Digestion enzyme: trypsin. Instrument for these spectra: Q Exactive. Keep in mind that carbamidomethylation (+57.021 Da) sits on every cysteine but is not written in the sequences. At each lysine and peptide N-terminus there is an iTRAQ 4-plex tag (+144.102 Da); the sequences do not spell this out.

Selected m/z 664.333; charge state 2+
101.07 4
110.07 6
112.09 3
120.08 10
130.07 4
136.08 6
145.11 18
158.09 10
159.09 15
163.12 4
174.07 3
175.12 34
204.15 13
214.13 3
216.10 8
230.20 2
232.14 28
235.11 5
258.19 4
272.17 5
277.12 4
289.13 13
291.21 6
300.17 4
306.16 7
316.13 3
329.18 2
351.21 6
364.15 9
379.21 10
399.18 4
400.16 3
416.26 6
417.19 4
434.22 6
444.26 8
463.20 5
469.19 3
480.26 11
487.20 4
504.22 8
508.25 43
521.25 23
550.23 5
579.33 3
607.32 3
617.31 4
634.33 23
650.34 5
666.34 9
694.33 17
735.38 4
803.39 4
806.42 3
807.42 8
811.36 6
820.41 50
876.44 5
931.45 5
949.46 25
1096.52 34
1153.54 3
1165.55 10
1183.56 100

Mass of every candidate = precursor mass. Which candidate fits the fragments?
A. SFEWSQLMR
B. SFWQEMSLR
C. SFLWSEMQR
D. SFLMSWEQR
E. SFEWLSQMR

Answer E: SFEWLSQMR.

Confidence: firm
Peaks accounted for: 101.07 immonium Q; 112.09 immonium R-NH3; 120.08 immonium F; 145.11 intact tag; 158.09 y1-NH3; 159.09 immonium W; 175.12 y1; 204.15 a1; 216.10 int SQ; 232.14 b1; 272.17 int WL-CO; 277.12 int FE; 289.13 y2-NH3; 300.17 int WL; 306.16 y2; 316.13 int EW; 329.18 int LSQ; 351.21 a2; 379.21 b2; 417.19 y3-NH3; 434.22 y3; 463.20 int FEW; 480.26 a3; 504.22 y4-NH3; 508.25 b3; 521.25 y4; 617.31 y5-NH3; 634.33 y5; 666.34 a4; 694.33 b4; 803.39 y6-NH3; 807.42 b5; 820.41 y6; 876.44 b6-H2O; 931.45 y7-H2O; 949.46 y7; 1096.52 y8; 1153.54 b8